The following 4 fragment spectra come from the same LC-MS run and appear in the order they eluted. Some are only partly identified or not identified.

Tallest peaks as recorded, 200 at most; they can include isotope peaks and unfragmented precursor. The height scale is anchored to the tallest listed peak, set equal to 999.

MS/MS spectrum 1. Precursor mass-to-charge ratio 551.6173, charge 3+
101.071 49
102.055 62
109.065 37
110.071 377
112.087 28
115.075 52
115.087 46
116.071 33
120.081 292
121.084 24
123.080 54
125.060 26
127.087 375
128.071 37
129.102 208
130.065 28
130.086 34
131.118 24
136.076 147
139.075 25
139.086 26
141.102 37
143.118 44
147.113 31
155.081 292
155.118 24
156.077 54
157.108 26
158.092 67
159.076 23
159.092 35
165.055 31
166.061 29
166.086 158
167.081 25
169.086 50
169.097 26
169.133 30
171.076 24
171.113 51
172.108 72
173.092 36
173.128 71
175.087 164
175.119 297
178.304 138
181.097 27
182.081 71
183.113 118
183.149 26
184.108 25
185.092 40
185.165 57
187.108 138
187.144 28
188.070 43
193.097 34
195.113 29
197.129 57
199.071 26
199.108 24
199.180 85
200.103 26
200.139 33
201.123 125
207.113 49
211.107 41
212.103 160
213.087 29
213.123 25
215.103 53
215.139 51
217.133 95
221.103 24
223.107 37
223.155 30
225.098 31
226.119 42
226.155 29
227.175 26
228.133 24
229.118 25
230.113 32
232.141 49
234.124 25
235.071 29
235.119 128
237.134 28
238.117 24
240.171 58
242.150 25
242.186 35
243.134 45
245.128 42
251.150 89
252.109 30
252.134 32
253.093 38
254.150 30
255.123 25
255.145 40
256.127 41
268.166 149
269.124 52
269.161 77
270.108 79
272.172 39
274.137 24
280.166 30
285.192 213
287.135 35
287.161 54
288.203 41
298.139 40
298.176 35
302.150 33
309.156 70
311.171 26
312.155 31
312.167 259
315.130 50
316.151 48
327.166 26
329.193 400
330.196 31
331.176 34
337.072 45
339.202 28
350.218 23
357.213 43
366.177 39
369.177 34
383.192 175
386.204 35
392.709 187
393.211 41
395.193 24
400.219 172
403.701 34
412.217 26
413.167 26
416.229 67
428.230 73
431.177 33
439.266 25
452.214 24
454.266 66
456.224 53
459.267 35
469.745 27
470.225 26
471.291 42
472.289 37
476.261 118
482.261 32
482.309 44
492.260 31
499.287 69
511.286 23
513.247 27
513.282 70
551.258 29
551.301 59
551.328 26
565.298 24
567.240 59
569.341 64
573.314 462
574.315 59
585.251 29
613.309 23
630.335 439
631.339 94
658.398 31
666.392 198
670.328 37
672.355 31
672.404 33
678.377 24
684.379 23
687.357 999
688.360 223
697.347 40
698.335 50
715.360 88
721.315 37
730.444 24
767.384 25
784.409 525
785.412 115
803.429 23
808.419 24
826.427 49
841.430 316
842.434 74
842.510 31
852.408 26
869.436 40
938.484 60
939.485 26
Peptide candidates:
* LK(carb)DVTDPGPGGPFPGR (0.80)
* (carb)-LKDVTDPGPGGPFPGR (0.10)
The peaks do not settle the modification site.
Species: Scylla paramamosain
Precursor neutral mass: 1651.830 Da
Ion assignments (best match): 112.087 [immonium R-NH3] | 120.081 [immonium F] | 121.084 [immonium F 13C] | 127.087 [int(PG-CO)] | 155.081 [int(PG)] | 157.108 [y1-H2O] | 158.092 [y1-NH3] | 173.128 [int(VT-CO)] | 175.119 [y1] | 183.113 [int(VT-H2O)] | 185.092 [int(DP-CO)] | 187.108 [int(DV-CO)] | 201.123 [int(VT)] | 212.103 [int(GPG)] | 213.087 [int(DP)] | 215.103 [int(DV)] | 217.133 [int(PF-CO)] | 232.141 [y2] | 245.128 [int(PF)] | 252.134 [int(PGP)] | 268.166 [b2-NH3] | 269.124 [int(GPGG)] | 270.108 [int(DPG)] | 285.192 [b2] | 287.135 [int(K(carb)D)] | 287.161 [y5(2+)] | 298.139 [int(DVT-H2O)] | 302.150 [int(GPF)] | 309.156 [int(PGPG)] | 312.167 [y3-NH3] | 316.151 [int(DVT)] | 329.193 [y3] | 330.196 [y3 13C] | 366.177 [int(PGPGG)] | 383.192 [b3-NH3] | 386.204 [int(K(carb)DV)] | 392.709 [y8(2+)] | 393.211 [y8(2+) 13C] | 400.219 [b3] | 431.177 [int(DVTD)] | 456.224 [int(PGGPF)] | 469.745 [y10(2+)] | 471.291 [a4] | 476.261 [y4] | 482.261 [b4-NH3] | 499.287 [b4] | 573.314 [y5] | 574.315 [y5 13C] | 613.309 [y6-NH3] | 630.335 [y6] | 631.339 [y6 13C] | 670.328 [y7-NH3] | 687.357 [y7] | 688.360 [y7 13C] | 697.347 [b6-H2O] | 698.335 [b6-NH3] | 715.360 [b6] | 767.384 [y8-NH3] | 784.409 [y8] | 785.412 [y8 13C] | 841.430 [y9] | 842.434 [y9 13C] | 852.408 [b8-NH3] | 869.436 [b8] | 938.484 [y10] | 939.485 [y10 13C]

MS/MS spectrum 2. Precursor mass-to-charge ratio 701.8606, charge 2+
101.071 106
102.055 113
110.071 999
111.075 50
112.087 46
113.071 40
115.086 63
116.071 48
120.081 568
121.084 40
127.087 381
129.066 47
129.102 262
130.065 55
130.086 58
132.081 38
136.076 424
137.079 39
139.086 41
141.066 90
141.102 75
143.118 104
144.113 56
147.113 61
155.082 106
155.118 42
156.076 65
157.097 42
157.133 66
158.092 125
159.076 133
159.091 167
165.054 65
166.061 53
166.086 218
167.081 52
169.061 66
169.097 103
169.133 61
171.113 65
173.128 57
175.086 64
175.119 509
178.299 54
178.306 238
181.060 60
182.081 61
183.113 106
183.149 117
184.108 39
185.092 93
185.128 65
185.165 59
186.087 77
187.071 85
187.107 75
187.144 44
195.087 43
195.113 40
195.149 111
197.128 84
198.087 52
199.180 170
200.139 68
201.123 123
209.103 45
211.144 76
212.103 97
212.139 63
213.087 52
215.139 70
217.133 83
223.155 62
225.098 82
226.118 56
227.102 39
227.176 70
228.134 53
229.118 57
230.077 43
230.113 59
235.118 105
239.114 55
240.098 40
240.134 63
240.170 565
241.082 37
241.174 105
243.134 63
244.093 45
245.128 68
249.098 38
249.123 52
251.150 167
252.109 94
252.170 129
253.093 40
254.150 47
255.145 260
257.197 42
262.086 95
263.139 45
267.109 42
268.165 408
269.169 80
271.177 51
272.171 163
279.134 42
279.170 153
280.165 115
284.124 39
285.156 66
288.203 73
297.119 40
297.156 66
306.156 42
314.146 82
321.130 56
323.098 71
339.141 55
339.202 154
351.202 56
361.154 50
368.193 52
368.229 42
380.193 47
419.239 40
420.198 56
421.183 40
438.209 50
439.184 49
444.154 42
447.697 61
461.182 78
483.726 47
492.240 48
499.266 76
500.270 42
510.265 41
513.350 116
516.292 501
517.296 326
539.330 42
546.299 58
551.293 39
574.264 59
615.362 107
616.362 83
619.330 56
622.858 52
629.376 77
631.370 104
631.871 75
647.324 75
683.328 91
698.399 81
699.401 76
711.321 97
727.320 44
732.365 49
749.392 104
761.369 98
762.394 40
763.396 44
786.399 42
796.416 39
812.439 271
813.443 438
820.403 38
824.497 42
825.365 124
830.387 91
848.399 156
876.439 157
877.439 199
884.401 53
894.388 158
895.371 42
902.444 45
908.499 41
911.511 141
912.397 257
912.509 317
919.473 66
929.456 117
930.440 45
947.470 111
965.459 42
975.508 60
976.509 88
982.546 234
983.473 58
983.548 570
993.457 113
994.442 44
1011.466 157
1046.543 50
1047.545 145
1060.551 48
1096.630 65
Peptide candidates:
* ANQM(ox)LHNSVILF (0.95)
Precursor error: -0.6 ppm
Explained intensity: 22%
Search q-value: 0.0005
Species: Scylla paramamosain
Precursor neutral mass: 1401.707 Da
Ion assignments: 101.071 [immonium Q] | 110.071 [immonium H] | 111.075 [immonium H 13C] | 120.081 [immonium F] | 121.084 [immonium F 13C] | 158.092 [a2] | 166.086 [y1] | 169.061 [b2-NH3] | 186.087 [b2] | 279.170 [y2] | 297.119 [b3-NH3] | 314.146 [b3] | 321.130 [int(HNS-H2O)] | 339.141 [int(HNS)] | 438.209 [int(HNSV)] | 444.154 [b4-NH3] | 447.697 [b8-H2O(2+)] | 461.182 [b4] | 510.265 [b5-CH4SO] | 574.264 [b5] | 647.324 [b6-CH4SO] | 683.328 [a6] | 711.321 [b6] | 761.369 [b7-CH4SO] | 825.365 [b7] | 848.399 [b8-CH4SO] | 884.401 [a8] | 894.388 [b8-H2O] | 895.371 [b8-NH3] | 912.397 [b8] | 947.470 [b9-CH4SO] | 983.473 [a9] | 993.457 [b9-H2O] | 994.442 [b9-NH3] | 1011.466 [b9] | 1060.551 [b10-CH4SO]

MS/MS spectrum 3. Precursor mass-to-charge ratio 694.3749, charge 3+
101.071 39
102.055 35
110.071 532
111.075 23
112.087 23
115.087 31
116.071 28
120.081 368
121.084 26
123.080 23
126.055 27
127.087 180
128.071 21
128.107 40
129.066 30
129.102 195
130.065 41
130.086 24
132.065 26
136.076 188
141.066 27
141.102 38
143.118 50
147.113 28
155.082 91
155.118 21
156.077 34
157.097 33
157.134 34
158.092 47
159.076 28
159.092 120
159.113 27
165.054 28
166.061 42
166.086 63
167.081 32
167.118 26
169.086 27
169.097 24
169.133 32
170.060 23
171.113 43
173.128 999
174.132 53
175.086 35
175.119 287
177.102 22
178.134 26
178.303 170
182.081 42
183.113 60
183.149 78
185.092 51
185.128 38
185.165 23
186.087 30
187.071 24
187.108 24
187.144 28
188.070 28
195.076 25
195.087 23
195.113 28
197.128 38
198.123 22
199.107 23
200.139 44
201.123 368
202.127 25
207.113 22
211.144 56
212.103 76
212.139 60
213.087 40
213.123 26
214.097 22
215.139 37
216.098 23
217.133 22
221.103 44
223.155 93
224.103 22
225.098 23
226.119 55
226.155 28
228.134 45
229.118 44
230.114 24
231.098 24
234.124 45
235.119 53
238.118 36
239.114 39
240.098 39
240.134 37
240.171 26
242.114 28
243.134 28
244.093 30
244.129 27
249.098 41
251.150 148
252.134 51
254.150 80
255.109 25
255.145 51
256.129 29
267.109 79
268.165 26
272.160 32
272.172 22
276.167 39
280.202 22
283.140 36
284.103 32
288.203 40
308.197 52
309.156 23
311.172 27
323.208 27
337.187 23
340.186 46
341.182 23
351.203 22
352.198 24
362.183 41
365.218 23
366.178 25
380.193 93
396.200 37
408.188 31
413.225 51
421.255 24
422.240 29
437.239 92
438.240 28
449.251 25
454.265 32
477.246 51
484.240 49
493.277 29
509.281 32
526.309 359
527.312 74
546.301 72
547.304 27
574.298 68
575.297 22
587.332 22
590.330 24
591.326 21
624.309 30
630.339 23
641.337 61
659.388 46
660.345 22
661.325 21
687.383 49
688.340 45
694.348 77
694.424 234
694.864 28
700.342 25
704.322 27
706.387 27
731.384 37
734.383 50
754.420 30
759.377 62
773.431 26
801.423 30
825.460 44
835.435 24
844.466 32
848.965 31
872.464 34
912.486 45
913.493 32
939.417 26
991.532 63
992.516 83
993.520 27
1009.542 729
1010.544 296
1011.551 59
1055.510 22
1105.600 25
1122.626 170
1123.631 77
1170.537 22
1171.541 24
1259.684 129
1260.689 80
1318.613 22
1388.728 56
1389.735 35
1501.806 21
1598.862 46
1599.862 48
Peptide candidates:
* SLAGGPPLEHLPSALDLHTR (0.99)
Precursor error: -1.8 ppm
Explained intensity: 63%
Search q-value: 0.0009
Species: Scylla paramamosain
Precursor neutral mass: 2080.103 Da
Ion assignments: 101.071 [int(AG-CO)] | 102.055 [immonium E] | 110.071 [immonium H] | 111.075 [immonium H 13C] | 112.087 [immonium R-NH3] | 127.087 [int(GP-CO)] | 129.066 [int(AG)] | 141.066 [int(SA-H2O)] | 155.082 [int(GP)] | 157.097 [int(PS-CO)] | 157.134 [int(LA-CO)] | 158.092 [y1-NH3] | 159.076 [int(SA)] | 167.081 [int(PS-H2O)] | 167.118 [int(PP-CO)] | 173.128 [a2] | 174.132 [a2 13C] | 175.119 [y1] | 183.113 [b2-H2O] | 183.149 [int(PL-CO)] | 185.092 [int(PS)] | 185.128 [int(LA)] | 186.087 [int(AGG)] | 195.113 [int(PP)] | 201.123 [b2] | 202.127 [b2 13C] | 211.144 [int(PL)] | 212.103 [int(GGP)] | 215.139 [int(LE-CO)] | 221.103 [int(HT-H2O)] | 223.155 [int(HL-CO)] | 229.118 [int(LD)] | 238.118 [int(PSA-H2O)] | 239.114 [int(HT)] | 243.134 [int(LE)] | 249.098 [int(EH-H2O)] | 251.150 [int(HL)] | 252.134 [int(GPP)] | 254.150 [b3-H2O] | 255.145 [y4-NH3(2+)] | 256.129 [int(PSA)] | 267.109 [int(EH)] | 272.160 [b3] | 276.167 [y2] | 283.140 [int(AGGP)] | 308.197 [int(PPL)] | 309.156 [int(GGPP)] | 311.172 [b4-H2O] | 340.186 [int(PLE)] | 352.198 [int(LHT)] | 362.183 [int(LEH-H2O)] | 365.218 [int(GPPL)] | 366.178 [int(DLH)] | 380.193 [int(LEH)] | 396.200 [y3-NH3] | 413.225 [y3] | 437.239 [int(PPLE)] | 438.240 [int(PPLE) 13C] | 477.246 [int(PLEH)] | 484.240 [int(PSALD)] | 493.277 [int(LEHL)] | 509.281 [y4-NH3] | 526.309 [y4] | 527.312 [y4 13C] | 574.298 [int(PPLEH)] | 575.297 [int(PPLEH) 13C] | 590.330 [int(PLEHL)] | 624.309 [y5-NH3] | 641.337 [y5] | 687.383 [int(PPLEHL)] | 754.420 [y6] | 825.460 [y7] | 912.486 [y8] | 913.493 [y8 13C] | 991.532 [y9-H2O] | 992.516 [y9-NH3] | 993.520 [y9-NH3 13C] | 1009.542 [y9] | 1010.544 [y9 13C] | 1011.551 [y9 13C2] | 1105.600 [y10-NH3] | 1122.626 [y10] | 1123.631 [y10 13C] | 1259.684 [y11] | 1260.689 [y11 13C] | 1388.728 [y12] | 1389.735 [y12 13C] | 1501.806 [y13] | 1598.862 [y14] | 1599.862 [y14 13C]

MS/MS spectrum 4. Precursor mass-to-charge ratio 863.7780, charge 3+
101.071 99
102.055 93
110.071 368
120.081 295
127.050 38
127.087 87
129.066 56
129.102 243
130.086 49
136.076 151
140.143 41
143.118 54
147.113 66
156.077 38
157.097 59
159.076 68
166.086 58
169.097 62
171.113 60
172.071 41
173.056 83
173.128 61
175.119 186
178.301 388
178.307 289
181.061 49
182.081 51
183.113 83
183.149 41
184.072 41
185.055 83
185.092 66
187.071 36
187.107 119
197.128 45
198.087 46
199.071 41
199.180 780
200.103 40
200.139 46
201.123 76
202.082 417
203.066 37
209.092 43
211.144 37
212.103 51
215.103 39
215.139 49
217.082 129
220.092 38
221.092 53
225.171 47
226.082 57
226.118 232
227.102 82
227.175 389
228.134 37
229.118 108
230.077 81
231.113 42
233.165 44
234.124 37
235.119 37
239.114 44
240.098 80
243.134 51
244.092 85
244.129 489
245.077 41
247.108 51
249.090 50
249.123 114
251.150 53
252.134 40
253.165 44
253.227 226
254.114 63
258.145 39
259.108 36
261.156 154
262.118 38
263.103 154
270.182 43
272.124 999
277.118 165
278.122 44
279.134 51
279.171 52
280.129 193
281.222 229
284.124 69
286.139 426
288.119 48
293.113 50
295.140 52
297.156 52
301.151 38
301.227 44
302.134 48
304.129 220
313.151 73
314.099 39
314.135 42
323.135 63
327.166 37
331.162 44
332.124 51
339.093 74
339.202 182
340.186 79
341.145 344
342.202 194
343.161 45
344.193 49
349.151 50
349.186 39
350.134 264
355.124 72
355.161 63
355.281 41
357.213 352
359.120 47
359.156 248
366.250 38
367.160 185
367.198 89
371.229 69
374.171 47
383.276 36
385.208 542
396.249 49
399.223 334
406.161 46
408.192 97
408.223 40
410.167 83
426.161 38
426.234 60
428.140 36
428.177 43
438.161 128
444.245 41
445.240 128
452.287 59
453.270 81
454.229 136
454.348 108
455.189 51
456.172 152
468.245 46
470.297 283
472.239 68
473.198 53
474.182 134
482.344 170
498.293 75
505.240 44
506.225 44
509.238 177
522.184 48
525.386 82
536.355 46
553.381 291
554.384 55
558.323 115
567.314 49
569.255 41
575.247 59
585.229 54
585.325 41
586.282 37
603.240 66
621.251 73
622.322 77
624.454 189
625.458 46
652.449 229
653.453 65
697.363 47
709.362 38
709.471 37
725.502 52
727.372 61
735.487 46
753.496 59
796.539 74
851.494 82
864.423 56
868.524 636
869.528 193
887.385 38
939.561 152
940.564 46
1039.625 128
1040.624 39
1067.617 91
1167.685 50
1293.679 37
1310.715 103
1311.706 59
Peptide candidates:
* RLLVAVTDAQQDVNDESIITM(ox)NK (0.99)
Precursor error: +0.2 ppm
Explained intensity: 24%
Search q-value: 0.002
Precursor neutral mass: 2588.312 Da
Ion assignments: 101.071 [immonium Q] | 102.055 [immonium E] | 127.087 [b2-NH3(2+)] | 129.102 [y1-H2O] | 130.086 [y1-NH3] | 147.113 [y1] | 233.165 [b4-NH3(2+)] | 244.129 [y2-NH3] | 253.165 [b2-NH3] | 261.156 [y2] | 344.193 [y3-CH4SO] | 355.281 [a3] | 366.250 [b3-NH3] | 383.276 [b3] | 408.192 [y3] | 445.240 [y4-CH4SO] | 454.348 [a4] | 482.344 [b4] | 509.238 [y4] | 525.386 [a5] | 536.355 [b5-NH3] | 553.381 [b5] | 554.384 [b5 13C] | 558.323 [y5-CH4SO] | 622.322 [y5] | 624.454 [a6] | 625.458 [a6 13C] | 652.449 [b6] | 653.453 [b6 13C] | 725.502 [a7] | 735.487 [b7-H2O] | 753.496 [b7] | 851.494 [b8-NH3] | 868.524 [b8] | 869.528 [b8 13C] | 939.561 [b9] | 940.564 [b9 13C] | 1039.625 [a10] | 1040.624 [a10 13C] | 1067.617 [b10] | 1293.679 [b12-NH3] | 1310.715 [b12]

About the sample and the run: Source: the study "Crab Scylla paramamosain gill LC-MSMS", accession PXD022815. Organism of origin: Scylla paramamosain. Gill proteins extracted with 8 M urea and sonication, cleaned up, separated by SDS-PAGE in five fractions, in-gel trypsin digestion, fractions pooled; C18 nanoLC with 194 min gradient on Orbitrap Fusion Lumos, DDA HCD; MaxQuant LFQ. enzyme=trypsin. The instrument was Orbitrap Fusion Lumos, and the fragmentation method was HCD.